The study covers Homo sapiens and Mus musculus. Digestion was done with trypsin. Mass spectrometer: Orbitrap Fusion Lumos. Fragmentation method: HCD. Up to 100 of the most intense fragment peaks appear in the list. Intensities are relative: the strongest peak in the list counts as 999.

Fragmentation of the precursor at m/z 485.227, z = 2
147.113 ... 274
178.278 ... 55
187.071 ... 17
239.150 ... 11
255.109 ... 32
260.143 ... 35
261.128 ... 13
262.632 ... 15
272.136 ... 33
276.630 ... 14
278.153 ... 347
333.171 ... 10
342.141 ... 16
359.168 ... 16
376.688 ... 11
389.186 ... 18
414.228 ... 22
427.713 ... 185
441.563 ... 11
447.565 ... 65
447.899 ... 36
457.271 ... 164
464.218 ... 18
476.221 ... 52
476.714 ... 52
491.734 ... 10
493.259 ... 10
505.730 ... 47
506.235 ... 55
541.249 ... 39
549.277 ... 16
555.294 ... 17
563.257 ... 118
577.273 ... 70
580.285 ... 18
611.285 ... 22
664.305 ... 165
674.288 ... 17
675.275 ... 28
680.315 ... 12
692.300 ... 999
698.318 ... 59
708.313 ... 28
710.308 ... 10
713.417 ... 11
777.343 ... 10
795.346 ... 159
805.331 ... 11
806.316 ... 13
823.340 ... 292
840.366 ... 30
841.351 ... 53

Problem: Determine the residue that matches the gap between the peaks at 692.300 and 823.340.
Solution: Difference 131.040, in line with methionine (M) (residue mass 131.040).

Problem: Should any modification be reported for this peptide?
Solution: No, none.

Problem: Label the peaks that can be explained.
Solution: 147.11 -> y1 +K | 278.15 -> y2 +M | 464.22 -> y4 +GE | 611.29 -> y5 +F | 698.32 -> y6 +S | 427.71 -> y7++ +R | 272.14 -> b2 +DR | 359.17 -> b3 +S | 506.24 -> b4 +F | 563.26 -> b5 +G | 692.30 -> b6 +E | 823.34 -> b7 +M | 260.14 -> y2-H2O | 261.13 -> y2-NH3 | 389.19 -> y3-H2O | 255.11 -> b2-NH3 | 342.14 -> b3-NH3 | 674.29 -> b6-H2O | 675.28 -> b6-NH3 | 805.33 -> b7-H2O | 806.32 -> b7-NH3 | 664.31 -> a6 | 795.35 -> a7 | 476.22 -> precursor-H2O++ | 476.71 -> precursor-NH3++ | 187.07 -> internal-GE

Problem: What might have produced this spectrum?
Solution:
1. DRSFGEMK	0.99